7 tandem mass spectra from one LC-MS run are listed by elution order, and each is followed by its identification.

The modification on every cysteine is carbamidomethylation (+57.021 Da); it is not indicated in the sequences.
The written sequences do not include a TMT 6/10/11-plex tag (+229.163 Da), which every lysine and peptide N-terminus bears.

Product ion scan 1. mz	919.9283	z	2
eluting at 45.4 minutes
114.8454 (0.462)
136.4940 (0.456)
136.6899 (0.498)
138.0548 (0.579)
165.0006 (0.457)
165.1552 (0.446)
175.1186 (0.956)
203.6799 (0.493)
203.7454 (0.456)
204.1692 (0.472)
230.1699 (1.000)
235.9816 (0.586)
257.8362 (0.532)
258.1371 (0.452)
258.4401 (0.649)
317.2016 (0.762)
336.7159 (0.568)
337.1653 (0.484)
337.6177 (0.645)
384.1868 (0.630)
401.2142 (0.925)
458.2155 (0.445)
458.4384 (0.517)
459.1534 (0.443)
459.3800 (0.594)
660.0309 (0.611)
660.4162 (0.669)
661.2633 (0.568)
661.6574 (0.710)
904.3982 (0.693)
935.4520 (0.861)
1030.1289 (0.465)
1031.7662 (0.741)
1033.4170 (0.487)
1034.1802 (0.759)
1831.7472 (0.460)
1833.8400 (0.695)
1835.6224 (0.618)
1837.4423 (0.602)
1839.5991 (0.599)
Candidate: SLTSSDDAESSEPER
Assignment confidence: 0.90
Theoretical neutral mass: 1837.8380 Da
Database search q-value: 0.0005
Residues whose order the peaks leave open: L2-D7, A8-E12, P13-E14
Fragment annotation:
175.1186	y1
401.2142	y3
904.3982	y8
317.2016	b1
935.4520	b7
384.1868	y3-NH3
230.1699	whole tag

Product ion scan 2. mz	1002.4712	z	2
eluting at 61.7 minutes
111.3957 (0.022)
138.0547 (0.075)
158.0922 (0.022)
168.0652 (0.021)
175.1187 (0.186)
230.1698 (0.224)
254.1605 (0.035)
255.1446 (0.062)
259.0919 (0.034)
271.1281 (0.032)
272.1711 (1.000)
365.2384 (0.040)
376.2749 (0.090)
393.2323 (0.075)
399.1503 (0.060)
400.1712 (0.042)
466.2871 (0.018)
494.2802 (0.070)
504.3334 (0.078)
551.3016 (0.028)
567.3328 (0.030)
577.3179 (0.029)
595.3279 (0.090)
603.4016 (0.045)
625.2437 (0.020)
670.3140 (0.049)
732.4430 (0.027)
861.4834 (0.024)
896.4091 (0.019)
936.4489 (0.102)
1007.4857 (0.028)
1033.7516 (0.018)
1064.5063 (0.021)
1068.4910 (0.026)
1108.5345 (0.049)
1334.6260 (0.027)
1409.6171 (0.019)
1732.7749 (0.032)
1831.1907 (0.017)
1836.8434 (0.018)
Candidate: YTTPEDATPEPGEDPR
Assignment confidence: 0.99
Theoretical neutral mass: 2002.9323 Da
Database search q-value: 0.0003
Residues whose order the peaks leave open: P4-D6, P9-E10, P11-D14
Fragment annotation:
175.1187	y1
272.1711	y2
670.3140	y6
896.4091	y8
1068.4910	y10
1409.6171	y13
393.2323	b1
494.2802	b2
595.3279	b3
936.4489	b6
1007.4857	b7
1108.5345	b8
1334.6260	b10
1732.7749	b14
158.0922	y1-NH3
254.1605	y2-H2O
255.1446	y2-NH3
577.3179	b3-H2O
365.2384	a1
466.2871	a2
567.3328	a3
399.1503	int PGED
625.2437	int PEPGED
230.1698	whole tag

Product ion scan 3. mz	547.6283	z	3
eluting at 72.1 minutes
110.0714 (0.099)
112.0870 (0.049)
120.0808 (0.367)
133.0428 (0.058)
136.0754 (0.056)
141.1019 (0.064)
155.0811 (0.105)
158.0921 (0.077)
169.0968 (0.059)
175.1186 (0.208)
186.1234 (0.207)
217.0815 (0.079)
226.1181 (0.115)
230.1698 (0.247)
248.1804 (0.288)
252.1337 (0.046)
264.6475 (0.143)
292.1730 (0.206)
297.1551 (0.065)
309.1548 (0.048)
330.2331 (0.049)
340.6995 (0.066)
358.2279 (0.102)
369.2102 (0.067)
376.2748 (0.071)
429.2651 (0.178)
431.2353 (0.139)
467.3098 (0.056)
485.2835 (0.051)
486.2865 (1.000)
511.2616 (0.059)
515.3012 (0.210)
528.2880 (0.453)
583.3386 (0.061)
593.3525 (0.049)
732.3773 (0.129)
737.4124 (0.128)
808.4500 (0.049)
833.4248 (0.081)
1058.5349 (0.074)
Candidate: GAAGPPGATGFPGAAGR
Assignment confidence: 0.99
Theoretical neutral mass: 1639.8633 Da
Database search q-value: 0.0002
Residues whose order the peaks leave open: G1-A2, P6-G7, G10-F11, G13-G16
Fragment annotation:
175.1186	y1
431.2353	y5
528.2880	y6
264.6475	y6++
732.3773	y8
833.4248	y9
1058.5349	y12
358.2279	b2
429.2651	b3
486.2865	b4
583.3386	b5
737.4124	b7
808.4500	b8
158.0921	y1-NH3
511.2616	y6-NH3
330.2331	a2
155.0811	int GP
226.1181	int AGP
252.1337	int GPP
297.1551	int AAGP
309.1548	int GPPG
112.0870	R-NH3 immonium
120.0808	F immonium
230.1698	whole tag

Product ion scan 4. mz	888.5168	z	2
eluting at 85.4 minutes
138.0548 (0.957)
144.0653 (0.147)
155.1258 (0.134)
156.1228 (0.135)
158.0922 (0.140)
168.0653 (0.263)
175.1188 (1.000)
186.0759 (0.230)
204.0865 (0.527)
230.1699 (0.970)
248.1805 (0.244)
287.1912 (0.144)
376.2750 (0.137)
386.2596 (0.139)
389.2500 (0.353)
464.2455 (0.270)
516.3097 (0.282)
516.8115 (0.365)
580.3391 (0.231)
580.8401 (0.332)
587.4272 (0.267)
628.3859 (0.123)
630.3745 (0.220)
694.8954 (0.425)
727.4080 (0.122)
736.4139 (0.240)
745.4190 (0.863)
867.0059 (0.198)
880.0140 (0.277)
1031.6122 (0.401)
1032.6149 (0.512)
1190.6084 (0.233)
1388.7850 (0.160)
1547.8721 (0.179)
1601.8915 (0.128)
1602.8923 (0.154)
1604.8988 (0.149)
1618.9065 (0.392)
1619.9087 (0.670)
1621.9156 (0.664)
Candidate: KSLEDQVETLR
Assignment confidence: 0.99
Theoretical neutral mass: 1775.0195 Da
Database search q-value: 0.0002
Residues whose order the peaks leave open: S2-D5, V7-E8, T9-L10
Fragment annotation:
175.1188	y1
389.2500	y3
745.4190	y6
587.4272	b1
1031.6122	b5
516.3097	b5++
580.3391	b6++
158.0922	y1-NH3
727.4080	y6-H2O
230.1699	whole tag
516.8115	b5++ isotope
1032.6149	b5 isotope

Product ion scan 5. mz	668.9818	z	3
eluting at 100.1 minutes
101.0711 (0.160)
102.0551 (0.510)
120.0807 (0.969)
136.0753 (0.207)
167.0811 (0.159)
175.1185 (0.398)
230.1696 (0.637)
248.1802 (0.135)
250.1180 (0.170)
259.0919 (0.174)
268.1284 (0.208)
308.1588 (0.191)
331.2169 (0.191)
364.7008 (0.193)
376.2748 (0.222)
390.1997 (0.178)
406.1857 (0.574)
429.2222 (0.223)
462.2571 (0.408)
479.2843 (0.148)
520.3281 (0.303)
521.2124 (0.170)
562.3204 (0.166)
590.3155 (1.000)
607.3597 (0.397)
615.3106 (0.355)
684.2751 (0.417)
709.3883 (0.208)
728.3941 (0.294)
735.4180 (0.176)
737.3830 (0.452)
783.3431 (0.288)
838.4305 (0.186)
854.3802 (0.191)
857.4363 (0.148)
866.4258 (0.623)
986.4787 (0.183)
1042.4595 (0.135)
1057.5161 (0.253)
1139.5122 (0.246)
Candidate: TMQFEPSTAVYDACR
Assignment confidence: 0.99
Theoretical neutral mass: 2003.9284 Da
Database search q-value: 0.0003
Residues whose order the peaks leave open: S7-T8, A13-C14
Fragment annotation:
175.1185	y1
406.1857	y3
521.2124	y4
684.2751	y5
783.3431	y6
854.3802	y7
1042.4595	y9
1139.5122	y10
331.2169	b1
462.2571	b2
590.3155	b3
737.3830	b4
866.4258	b5
562.3204	a3
709.3883	a4
838.4305	a5
101.0711	Q immonium
102.0551	E immonium
120.0807	F immonium
136.0753	Y immonium
230.1696	whole tag

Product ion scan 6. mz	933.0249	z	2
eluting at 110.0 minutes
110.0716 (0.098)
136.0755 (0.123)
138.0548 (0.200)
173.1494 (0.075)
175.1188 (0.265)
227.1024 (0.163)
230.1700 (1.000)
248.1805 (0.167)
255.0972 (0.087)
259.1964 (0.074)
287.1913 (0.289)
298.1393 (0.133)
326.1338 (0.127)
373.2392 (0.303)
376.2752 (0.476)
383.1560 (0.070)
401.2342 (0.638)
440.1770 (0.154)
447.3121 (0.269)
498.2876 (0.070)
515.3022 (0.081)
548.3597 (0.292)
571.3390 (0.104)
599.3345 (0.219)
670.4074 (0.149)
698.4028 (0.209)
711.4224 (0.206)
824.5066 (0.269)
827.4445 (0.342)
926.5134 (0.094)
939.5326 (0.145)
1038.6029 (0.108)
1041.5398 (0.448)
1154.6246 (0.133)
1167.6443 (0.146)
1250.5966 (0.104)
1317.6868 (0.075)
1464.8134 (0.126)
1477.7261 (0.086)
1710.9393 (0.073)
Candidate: GNPTVEVDLYTAK
Assignment confidence: 0.99
Theoretical neutral mass: 1864.0348 Da
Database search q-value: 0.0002
Residues whose order the peaks leave open: none
Fragment annotation:
376.2752	y1
447.3121	y2
548.3597	y3
711.4224	y4
824.5066	y5
939.5326	y6
1038.6029	y7
1167.6443	y8
1464.8134	y11
287.1913	b1
401.2342	b2
498.2876	b3
599.3345	b4
698.4028	b5
827.4445	b6
926.5134	b7
1041.5398	b8
1154.6246	b9
1317.6868	b10
259.1964	a1
373.2392	a2
571.3390	a4
670.4074	a5
136.0755	Y immonium
230.1700	whole tag

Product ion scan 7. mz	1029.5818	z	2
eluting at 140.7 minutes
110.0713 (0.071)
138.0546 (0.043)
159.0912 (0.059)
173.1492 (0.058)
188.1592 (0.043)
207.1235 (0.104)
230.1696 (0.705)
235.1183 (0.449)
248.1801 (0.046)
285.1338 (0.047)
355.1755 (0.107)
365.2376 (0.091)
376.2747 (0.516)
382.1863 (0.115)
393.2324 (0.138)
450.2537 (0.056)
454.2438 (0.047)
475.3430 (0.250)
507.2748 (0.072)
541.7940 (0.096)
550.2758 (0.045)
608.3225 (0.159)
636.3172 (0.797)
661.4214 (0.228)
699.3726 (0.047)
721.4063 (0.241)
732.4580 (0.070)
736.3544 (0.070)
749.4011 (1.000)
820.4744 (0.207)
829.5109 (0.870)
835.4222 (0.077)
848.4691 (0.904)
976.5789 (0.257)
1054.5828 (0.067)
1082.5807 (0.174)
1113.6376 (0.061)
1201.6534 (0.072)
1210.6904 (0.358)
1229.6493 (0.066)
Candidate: YGGELVPHFPAWVK
Assignment confidence: 0.99
Theoretical neutral mass: 2057.1504 Da
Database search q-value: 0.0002
Residues whose order the peaks leave open: none
Fragment annotation:
376.2747	y1
475.3430	y2
661.4214	y3
732.4580	y4
829.5109	y5
976.5789	y6
1113.6376	y7
1210.6904	y8
393.2324	b1
450.2537	b2
507.2748	b3
636.3172	b4
749.4011	b5
848.4691	b6
1082.5807	b8
541.7940	b8++
1229.6493	b9
699.3726	b11++
365.2376	a1
608.3225	a4
721.4063	a5
820.4744	a6
1054.5828	a8
1201.6534	a9
207.1235	int PH-CO
235.1183	int PH
285.1338	int HF
355.1755	int PAW
382.1863	int PHF
454.2438	int PAWV
550.2758	int PHFPA
736.3544	int PHFPAW
110.0713	H immonium
159.0912	W immonium
230.1696	whole tag

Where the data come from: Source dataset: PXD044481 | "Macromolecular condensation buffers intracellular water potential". The specimen is from Mus musculus. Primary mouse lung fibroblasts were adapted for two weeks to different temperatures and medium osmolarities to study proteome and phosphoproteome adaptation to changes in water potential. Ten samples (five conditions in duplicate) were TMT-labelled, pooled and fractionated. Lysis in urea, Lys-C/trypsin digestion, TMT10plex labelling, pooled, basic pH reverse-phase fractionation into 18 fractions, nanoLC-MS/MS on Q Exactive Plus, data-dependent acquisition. Conditions of this sample: material: primary lung fibroblasts; tmt channels: control, hypoosmotic, hyperosmotic, low temperature, high temperature (duplicates) mixed in one run. Digestion protease: trypsin. Fragmentation method: HCD.